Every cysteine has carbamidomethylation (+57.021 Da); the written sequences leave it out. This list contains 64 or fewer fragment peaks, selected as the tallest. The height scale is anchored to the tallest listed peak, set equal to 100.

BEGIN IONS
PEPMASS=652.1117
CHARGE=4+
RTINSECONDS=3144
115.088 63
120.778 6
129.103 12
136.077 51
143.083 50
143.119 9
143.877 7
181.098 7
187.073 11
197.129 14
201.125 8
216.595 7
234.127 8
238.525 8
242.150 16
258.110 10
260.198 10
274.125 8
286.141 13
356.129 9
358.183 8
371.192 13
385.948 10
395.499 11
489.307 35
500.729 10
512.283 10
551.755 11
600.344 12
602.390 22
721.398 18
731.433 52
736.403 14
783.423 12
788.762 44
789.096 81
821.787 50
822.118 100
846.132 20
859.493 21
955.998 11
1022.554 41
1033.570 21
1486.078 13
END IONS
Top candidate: AAVGELSEKSKLQEIYQELTQLK 90%
Modifications: none
Chemical formula: C115H193N29O39
Theoretical neutral mass: 2604.4010 Da
Precursor error: +6.4 ppm
Intensity explained: 73%
Bond coverage: 8 of 22
Order not shown by the fragments: G4-I15, T20-Q21, L22-K23
Ion assignments: {"a2": 115.088, "y1-H2O": 129.103, "imm Y": 136.077, "b2": 143.083, "internal GE": 187.073, "internal LS": 201.125, "b3": 242.150, "internal QE": 258.110, "y2": 260.198, "internal VGE": 286.141, "internal LQE": 371.192, "y4": 489.307, "y5": 602.390, "y6": 731.433, "y20³⁺": 788.762, "y20³⁺ 13C": 789.096, "y21³⁺": 821.787, "y21³⁺ 13C": 822.118, "y7": 859.493, "y8": 1022.554}

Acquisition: Source organism: Homo sapiens. Peptides were produced with trypsin as the protease. How were the ions fragmented? By HCD.